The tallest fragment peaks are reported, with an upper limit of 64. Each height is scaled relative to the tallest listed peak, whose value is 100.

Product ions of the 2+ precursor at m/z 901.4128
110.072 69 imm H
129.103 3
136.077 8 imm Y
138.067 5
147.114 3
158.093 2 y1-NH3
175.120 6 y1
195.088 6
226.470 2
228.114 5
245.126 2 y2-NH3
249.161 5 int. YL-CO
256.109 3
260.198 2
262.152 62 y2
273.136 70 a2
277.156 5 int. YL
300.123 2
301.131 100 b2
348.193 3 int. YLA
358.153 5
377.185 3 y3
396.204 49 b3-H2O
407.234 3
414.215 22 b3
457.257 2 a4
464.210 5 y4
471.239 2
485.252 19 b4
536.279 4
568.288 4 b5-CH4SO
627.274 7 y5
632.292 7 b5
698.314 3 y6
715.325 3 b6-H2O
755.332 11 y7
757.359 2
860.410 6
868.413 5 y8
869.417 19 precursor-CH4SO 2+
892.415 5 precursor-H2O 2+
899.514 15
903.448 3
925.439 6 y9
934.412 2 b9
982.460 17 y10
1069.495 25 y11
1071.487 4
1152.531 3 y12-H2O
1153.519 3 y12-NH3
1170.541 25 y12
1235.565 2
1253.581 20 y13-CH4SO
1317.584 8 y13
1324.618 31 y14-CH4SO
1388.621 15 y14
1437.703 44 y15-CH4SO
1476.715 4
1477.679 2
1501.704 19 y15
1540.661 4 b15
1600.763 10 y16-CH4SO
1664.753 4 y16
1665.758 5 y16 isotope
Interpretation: HYLAM(ox)TSGGLGAYSDSR - 0.99
Modified residues: oxidation on M5
Molecular formula: C76H116N22O27S
Monoisotopic mass: 1800.8101 Da
Cleavages seen: 16 of 16
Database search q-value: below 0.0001

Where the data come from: Cleavage enzyme: trypsin. The peptide ions were fragmented by HCD.